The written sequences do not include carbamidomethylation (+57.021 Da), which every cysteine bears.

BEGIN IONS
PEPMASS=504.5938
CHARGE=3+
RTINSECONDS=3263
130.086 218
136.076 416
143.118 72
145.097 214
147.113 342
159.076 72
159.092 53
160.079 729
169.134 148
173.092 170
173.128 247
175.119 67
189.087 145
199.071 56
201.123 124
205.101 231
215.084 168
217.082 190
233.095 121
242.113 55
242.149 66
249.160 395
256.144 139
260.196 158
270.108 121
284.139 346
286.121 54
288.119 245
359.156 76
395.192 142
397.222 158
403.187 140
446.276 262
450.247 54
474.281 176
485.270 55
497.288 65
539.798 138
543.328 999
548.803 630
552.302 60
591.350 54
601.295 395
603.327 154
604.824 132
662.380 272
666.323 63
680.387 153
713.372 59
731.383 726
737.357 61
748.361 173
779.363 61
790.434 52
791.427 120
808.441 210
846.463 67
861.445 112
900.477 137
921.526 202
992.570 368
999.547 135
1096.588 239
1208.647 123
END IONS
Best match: MTASEALQHPWLK
Confidence: secure
Mods: none
Calculated monoisotopic mass: 1510.7602 Da
Share of listed intensity explained: 36%
Backbone bonds with an ion: 10 of 12
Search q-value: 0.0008
From protein: Titin (Ttn, A2ASS6)
Precursor neutral mass: 1510.760 Da
Stretches of unproven order: M1-T2, S4-E5
Annotated peaks:
147.113 → y(1)
260.196 → y(2)
446.276 → y(3)
543.328 → y(4)
680.387 → y(5)
808.441 → y(6)
921.526 → y(7)
992.570 → y(8)
1208.647 → y(10)
604.824 → y(10)++
233.095 → b(2)
130.086 → y(1)-NH3
552.302 → y(9)-H2O++
215.084 → b(2)-H2O
286.121 → b(3)-H2O
205.101 → a(2)
270.108 → ASE-H2O internal
288.119 → ASE internal
359.156 → ASEA internal
397.222 → PWL internal
450.247 → ALQH internal
159.092 → imm. W

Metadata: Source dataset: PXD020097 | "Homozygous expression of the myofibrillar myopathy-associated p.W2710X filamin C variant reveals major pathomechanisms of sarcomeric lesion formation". Source organism: Mus musculus. The sample: material: soleus muscle fiber sarcoplasm, laser-microdissected; extract: tryptic digest. Digestion of the proteins employed trypsin. The data come from Q Exactive.